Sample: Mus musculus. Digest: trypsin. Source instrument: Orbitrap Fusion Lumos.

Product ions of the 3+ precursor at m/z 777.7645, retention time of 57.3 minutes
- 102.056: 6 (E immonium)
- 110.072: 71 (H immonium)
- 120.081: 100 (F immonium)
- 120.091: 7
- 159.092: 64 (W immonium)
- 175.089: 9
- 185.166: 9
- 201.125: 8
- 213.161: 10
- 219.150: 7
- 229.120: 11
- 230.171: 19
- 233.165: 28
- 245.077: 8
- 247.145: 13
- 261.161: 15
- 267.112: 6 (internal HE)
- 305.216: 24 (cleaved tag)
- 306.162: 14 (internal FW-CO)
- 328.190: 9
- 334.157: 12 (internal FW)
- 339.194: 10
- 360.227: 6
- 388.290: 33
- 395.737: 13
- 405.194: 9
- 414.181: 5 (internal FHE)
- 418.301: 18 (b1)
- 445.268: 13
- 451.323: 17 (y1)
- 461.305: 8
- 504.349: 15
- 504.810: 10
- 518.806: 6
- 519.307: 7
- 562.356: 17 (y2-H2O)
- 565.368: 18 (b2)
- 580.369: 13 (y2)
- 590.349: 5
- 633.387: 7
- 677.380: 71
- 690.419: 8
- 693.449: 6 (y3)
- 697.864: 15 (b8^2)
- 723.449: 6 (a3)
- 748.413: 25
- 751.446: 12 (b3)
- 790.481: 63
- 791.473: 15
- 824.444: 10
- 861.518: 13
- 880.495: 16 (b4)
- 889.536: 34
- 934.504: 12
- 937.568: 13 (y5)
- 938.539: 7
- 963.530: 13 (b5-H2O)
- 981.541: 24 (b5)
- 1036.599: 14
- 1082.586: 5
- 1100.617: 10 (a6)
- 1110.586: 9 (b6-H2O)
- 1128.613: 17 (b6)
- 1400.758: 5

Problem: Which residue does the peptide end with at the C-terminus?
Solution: It is lysine (K).

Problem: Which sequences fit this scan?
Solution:
* (tmtpro)-LFWETFHEFPLEK(tmtpro) - almost certain

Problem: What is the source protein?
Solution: Hect domain and RLD 3 (Herc3, A6H6S0), residues 964 to 976; number of other genes with the same peptide: 1.

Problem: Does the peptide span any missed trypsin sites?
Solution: There are none.

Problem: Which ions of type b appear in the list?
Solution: b1, b2, b3, b4, b5, b6 and b8.